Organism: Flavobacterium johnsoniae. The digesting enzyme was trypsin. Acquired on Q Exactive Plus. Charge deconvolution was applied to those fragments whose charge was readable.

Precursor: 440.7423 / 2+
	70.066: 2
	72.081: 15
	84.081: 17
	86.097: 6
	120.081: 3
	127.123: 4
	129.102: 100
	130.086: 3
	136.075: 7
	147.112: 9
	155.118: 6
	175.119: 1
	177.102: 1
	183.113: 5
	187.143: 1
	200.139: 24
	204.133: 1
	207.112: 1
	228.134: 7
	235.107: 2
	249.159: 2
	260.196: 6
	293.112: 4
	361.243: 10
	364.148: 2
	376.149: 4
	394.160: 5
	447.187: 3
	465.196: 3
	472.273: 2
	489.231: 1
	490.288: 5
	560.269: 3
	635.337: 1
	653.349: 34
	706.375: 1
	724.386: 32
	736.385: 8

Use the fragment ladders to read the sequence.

The precursor at m/z 440.7423, charge 2+, has a neutral mass of 879.470 Da.

From the C-terminus, the y series, with water plus one proton (19.018) as its origin:
y1 147.112: +128.094 = K
y2 260.196: +113.084 = L/I
y3 361.243: +101.047 = T
y4 490.288: +129.045 = E
y5 653.349: +163.061 = Y
y6 724.386: +71.037 = A
From: last y ion; to: whole peptide (MH+); difference: 156.09 = possibly R, or G + V (order not shown)

Sequence with mass gaps: [156.09 Da]AYETLK. Mass does not tell L from I, so L stands for either.

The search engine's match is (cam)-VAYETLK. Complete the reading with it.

156.09 = (cam)-V (calculated 156.090)
The whole peptide comes to 879.470 Da, against 879.470 measured.

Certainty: high, 85%
Fragment matches: 72.081: immonium V, 84.081: immonium K-NH3, 86.097: immonium L/I, 129.102: a_1, 130.086: y_1-NH3, 136.075: immonium Y, 147.112: y_1, 200.139: a_2, 207.112: int(AY-CO), 228.134: b_2, 235.107: int(AY), 260.196: y_2, 293.112: int(YE), 361.243: y_3, 364.148: int(AYE), 376.149: int(YET-H2O), 394.160: int(YET), 465.196: int(AYET), 472.273: y_4-H2O, 490.288: y_4, 635.337: y_5-H2O, 653.349: y_5, 706.375: y_6-H2O, 724.386: y_6